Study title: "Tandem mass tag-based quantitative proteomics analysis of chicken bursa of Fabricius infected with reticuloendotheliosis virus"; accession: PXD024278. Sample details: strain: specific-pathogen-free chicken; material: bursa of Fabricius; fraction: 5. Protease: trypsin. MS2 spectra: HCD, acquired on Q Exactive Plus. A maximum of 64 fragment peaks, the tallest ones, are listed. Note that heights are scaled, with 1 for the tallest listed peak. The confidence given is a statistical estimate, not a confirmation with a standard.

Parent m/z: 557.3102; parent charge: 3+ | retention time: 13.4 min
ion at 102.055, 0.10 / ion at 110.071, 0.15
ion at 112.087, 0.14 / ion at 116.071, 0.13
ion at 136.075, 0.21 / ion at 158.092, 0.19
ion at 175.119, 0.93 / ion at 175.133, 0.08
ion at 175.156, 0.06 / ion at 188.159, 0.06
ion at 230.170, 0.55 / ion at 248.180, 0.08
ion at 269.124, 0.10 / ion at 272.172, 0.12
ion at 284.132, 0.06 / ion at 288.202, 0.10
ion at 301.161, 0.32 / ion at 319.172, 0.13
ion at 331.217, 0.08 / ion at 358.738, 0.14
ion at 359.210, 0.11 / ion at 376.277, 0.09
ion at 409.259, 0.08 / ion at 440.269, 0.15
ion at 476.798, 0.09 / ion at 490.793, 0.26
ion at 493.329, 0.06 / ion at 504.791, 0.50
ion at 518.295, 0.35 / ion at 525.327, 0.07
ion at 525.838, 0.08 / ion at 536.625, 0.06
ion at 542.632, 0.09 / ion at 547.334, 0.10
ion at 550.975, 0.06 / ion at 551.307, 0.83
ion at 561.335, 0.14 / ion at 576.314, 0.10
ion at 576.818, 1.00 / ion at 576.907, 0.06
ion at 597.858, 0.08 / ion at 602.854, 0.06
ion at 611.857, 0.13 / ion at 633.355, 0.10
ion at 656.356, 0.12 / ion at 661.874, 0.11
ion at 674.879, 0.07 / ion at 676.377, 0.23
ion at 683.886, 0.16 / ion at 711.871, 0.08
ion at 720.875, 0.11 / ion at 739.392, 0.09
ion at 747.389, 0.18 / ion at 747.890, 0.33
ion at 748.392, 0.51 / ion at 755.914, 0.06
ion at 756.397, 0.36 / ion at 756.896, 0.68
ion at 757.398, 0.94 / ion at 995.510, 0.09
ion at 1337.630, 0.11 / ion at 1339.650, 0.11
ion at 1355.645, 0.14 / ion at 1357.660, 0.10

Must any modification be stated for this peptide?
Yes - a TMT 6/10/11-plex tag on the N-terminus and a TMT 6/10/11-plex tag on K2.

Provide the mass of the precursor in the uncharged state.
Neutral mass = 3 × (m/z − 1.00728) = 1668.909 Da.

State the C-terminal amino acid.
Arginine (R)

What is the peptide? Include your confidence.
[TMT6plex]-EK[TMT6plex]TYGDITER [almost certain, 99%]

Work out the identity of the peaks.
175.119 y1 +R, 518.295 y4 +ITE, 656.356 y9++, 359.210 b1 +[TMT6plex]-E, 358.738 b2++ +K[TMT6plex], 409.259 b3++ +T, 490.793 b4++ +Y, 576.818 b6++ +GD, 633.355 b7++ +I, 683.886 b8++ +T, 748.392 b9++ +E, 158.092 y1-NH3, 674.879 b8-H2O++, 739.392 b9-H2O++, 331.217 a1, 551.307 precursor-H2O+++, 102.055 immonium E, 112.087 immonium R-NH3, 136.075 immonium Y, 230.170 whole tag

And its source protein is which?
Polypeptide N-acetylgalactosaminyltransferase (GALNT6, A0A8V0ZY16), residues 499 to 508 (shared; other genes: 1).

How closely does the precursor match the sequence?
m/z (calc) = 557.3102; error = 0.0 ppm.

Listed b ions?
b1, b2, b3, b4, b6, b7, b8 and b9.